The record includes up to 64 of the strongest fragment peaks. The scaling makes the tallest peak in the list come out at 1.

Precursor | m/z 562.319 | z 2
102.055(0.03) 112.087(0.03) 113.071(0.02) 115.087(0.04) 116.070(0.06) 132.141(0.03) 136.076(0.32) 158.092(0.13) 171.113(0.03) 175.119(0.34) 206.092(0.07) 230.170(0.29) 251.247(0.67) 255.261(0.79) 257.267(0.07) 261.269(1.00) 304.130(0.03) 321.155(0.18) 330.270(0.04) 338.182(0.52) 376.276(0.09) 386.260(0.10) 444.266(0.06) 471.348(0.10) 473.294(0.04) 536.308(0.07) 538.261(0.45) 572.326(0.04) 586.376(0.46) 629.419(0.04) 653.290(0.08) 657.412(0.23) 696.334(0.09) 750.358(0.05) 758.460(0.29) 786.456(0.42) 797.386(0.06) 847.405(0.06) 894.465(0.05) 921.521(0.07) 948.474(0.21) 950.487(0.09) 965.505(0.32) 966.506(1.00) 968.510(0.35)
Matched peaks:
y2	338.182
b3	586.376
y4	538.261
b5	786.456
y1	175.119
imm Y	136.076
intact tag	230.170
a5	758.460
b4	657.412
y2-NH3	321.155
y1-NH3	158.092
b2	471.348
y5	653.290
a4	629.419
imm E	102.055
imm R-NH3	112.087
Candidate sequences:
1. LK(tmt)DAEYR (prob. 95%)
Mods: a TMT 6/10/11-plex tag on K2
Formula: C47[13C]4H83N12[15N]O15
Backbone bonds with an ion: 5 of 6
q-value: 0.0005
Protein match: Tropomyosin (MGAL_10B038529, A0A8B6F9D9)
Organism: Mytilus galloprovincialis
Observed mass: 1122.623 Da
Residues whose order the peaks leave open: L1-K2

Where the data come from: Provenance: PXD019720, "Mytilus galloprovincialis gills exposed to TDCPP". The analysed material came from Mytilus galloprovincialis. Cleavage enzyme: trypsin. The instrument used was LTQ Orbitrap Elite.